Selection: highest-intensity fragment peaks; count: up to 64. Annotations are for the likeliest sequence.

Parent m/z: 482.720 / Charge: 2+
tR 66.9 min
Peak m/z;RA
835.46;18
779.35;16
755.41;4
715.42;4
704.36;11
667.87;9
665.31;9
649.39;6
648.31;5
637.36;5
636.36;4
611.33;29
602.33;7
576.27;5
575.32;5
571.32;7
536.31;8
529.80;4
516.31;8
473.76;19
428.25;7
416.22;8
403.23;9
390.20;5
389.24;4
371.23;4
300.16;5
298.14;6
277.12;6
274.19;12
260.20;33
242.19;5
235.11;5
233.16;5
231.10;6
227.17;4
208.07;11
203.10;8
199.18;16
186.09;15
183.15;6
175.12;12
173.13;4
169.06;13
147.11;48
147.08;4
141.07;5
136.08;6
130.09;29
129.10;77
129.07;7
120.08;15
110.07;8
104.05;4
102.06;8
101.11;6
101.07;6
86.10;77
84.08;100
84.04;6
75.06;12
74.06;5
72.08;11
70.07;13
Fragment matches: 175.12 is y1, 274.19 is y2, 403.23 is y3, 516.31 is y4, 665.31 is y5, 779.35 is y6, 186.09 is b2, 169.06 is b2-NH3, 72.08 is imm(V), 84.04 is imm(E-H2O), 86.10 is imm(L/I), 101.07 is imm(Q), 102.06 is imm(E)
Rank 1: GQNC(mmts)LEVR
Assignment confidence: 99%
PTMs: methylthio (MMTS) blocking on C4; Chemical formula: C37H65N13O13S2; Explained intensity: 24%; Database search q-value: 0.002; Organism: Mus musculus; Stretches of unproven order: G1-Q2
Probably co-isolated: KGEIFELK, charge 2, m/z 482.28; its peaks: 147.11 is y1, 260.20 is y2, 389.24 is y3, 428.25 is b4, 536.31 is y4, 575.32 is b5, 649.39 is y5, 704.36 is b6, 835.46 is y7

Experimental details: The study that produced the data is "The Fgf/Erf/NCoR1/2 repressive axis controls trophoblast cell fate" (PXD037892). Taxonomy: Mus musculus. Experimental condition: strain: TSGFP trophoblast stem cell line; material: trophoblast stem cells; genotype: Tbl1x-3xFlag overexpression; treatment: PD0325901; dose: 3 µM; extract: anti-FLAG co-immunoprecipitation of nuclear extract, on-bead digest; method: Q Exactive HF. The peptides result from digestion with trypsin. How were the ions fragmented? By HCD.